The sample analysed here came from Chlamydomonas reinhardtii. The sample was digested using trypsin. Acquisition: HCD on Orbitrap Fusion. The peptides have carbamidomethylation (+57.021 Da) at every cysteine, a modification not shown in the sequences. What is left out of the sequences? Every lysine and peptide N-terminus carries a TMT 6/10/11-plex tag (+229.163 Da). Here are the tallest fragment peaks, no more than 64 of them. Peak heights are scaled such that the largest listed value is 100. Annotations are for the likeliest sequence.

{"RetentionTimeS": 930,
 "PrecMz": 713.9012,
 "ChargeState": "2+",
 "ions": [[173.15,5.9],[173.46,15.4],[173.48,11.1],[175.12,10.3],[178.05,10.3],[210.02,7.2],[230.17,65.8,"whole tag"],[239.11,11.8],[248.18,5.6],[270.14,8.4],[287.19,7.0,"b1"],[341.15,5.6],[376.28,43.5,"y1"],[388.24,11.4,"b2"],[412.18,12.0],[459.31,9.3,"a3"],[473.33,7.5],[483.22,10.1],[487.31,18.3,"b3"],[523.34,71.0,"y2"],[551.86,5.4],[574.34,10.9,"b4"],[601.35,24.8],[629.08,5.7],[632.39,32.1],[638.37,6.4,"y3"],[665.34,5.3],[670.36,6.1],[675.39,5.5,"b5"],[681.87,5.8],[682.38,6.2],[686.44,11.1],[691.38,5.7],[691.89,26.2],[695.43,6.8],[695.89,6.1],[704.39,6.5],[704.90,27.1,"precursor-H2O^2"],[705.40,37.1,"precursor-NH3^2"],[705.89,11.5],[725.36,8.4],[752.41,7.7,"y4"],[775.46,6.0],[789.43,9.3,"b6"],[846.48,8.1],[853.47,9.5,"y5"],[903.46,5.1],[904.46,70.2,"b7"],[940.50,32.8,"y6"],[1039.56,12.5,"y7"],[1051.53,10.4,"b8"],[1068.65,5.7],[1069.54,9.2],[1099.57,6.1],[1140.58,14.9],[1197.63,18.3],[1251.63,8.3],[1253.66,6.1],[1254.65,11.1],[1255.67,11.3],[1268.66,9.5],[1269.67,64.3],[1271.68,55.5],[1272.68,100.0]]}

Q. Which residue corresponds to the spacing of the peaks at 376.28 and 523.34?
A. A residue mass of 147.07, that of phenylalanine (F), matches the observed gap of 147.06.

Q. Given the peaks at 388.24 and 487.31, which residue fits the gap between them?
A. Gap 99.07: valine (V), residue mass 99.07.

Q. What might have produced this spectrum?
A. GTVSTNDFK
Est. probability: 99%

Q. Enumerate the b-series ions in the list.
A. b1, b2, b3, b4, b5, b6, b7 and b8.

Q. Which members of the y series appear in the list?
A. y1, y2, y3, y4, y5, y6 and y7.

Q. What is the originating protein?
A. Elongation factor P (CHLRE_16g691000v5, A0A2K3CSJ6), residues 32 to 40.

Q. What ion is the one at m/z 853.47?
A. Ion: y5. m/z: 853.47. Corresponds to the last 5 residues (TNDFK), charge 1+.